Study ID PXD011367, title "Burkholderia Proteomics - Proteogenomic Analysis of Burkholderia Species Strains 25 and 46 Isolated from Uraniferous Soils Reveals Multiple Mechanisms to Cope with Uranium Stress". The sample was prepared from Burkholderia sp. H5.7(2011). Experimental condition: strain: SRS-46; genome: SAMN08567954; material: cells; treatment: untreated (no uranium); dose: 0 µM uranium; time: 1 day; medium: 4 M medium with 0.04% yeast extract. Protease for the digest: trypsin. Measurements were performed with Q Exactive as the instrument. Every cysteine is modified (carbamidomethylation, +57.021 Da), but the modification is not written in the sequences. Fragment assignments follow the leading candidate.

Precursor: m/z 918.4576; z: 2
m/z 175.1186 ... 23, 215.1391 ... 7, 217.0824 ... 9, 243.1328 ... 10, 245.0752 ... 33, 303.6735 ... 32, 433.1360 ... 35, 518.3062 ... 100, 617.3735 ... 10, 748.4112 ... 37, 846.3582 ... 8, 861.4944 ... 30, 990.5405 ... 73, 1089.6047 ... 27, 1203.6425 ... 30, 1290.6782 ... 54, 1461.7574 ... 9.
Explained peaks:
175.1186 y1
518.3062 y4
617.3735 y5
748.4112 y6
861.4944 y7
990.5405 y8
1089.6047 y9
1203.6425 y10
1290.6782 y11
245.0752 b2
433.1360 b4
846.3582 b8
217.0824 a2
215.1391 internal EI-CO
243.1328 internal EI
Shortlist:
* DEMGLSNVEIMVPFVR (confidence 0.99)
Elemental formula: C80H130N20O25S2
Theoretical neutral mass: 1834.8957 Da
Precursor error: +2.7 ppm
Matched intensity: 92%
Cleavages seen: 11 of 15
Neutral mass: 1834.901 Da
Stretches of unproven order: D1-E2, M3-G4, P13-V15